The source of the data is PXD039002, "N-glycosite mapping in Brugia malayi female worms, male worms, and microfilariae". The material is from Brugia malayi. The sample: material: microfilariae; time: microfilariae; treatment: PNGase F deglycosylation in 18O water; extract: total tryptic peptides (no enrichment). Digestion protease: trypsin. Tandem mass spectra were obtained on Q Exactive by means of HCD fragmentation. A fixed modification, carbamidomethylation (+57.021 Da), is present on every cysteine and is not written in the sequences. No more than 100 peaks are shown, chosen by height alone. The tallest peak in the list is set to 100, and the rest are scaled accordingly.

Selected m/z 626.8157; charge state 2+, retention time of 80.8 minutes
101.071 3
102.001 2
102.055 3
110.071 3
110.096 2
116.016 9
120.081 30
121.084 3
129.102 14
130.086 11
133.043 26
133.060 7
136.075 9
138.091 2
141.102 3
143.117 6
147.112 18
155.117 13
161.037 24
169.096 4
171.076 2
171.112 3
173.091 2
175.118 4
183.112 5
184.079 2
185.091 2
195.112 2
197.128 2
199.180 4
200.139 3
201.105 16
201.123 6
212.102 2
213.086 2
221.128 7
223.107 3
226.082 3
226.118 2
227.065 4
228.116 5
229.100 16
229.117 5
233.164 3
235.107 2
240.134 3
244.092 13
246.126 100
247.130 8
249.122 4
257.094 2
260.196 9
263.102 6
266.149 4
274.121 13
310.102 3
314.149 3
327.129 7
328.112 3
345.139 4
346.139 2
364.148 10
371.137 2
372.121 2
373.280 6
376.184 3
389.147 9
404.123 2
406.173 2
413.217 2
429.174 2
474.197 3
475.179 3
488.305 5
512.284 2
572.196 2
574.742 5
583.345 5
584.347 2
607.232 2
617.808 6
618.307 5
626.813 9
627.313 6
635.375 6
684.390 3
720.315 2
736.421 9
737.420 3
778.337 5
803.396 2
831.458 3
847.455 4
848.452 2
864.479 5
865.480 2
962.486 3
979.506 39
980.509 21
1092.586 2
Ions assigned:
| m/z | ion |
|---|---|
| 101.071 | Q immonium |
| 120.081 | F immonium |
| 121.084 | F immonium isotope |
| 129.102 | y1-H2O |
| 130.086 | y1-NH3 |
| 133.043 | a1 |
| 147.112 | y1 |
| 201.123 | int(ID-CO) |
| 221.128 | int(TF-CO) |
| 229.117 | int(ID) |
| 235.107 | int(FD-CO) |
| 244.092 | int(DQ) |
| 246.126 | a2 |
| 247.130 | a2 isotope |
| 249.122 | int(TF) |
| 260.196 | y2 |
| 263.102 | int(FD) |
| 274.121 | b2 |
| 327.129 | int(DQT-H2O) |
| 345.139 | int(DQT) |
| 346.139 | int(TFD-H2O) |
| 364.148 | int(TFD) |
| 371.137 | b3-H2O |
| 373.280 | y3 |
| 376.184 | int(FDL) |
| 389.147 | b3 |
| 488.305 | y4 |
| 617.808 | precursor-H2O++ |
| 618.307 | precursor-H2O++ isotope |
| 626.813 | precursor++ |
| 627.313 | precursor++ isotope |
| 635.375 | y5 |
| 736.421 | y6 |
| 737.420 | y6 isotope |
| 847.455 | y7-NH3 |
| 848.452 | y7-NH3 isotope |
| 864.479 | y7 |
| 865.480 | y7 isotope |
| 962.486 | y8-NH3 |
| 979.506 | y8 |
| 980.509 | y8 isotope |
| 1092.586 | y9 |
Candidate: CIDQTFDLLK, 0.99
Calculated mass: 1251.6169 Da
Explained intensity: 65%
Cleavages seen: 9 of 9
Protein: Tensin, putative (Bma-tns-1, A0A4E9FJH6)
Protein positions: 1329-1338
Protein's organism: Brugia malayi
Neutral mass: 1251.617 Da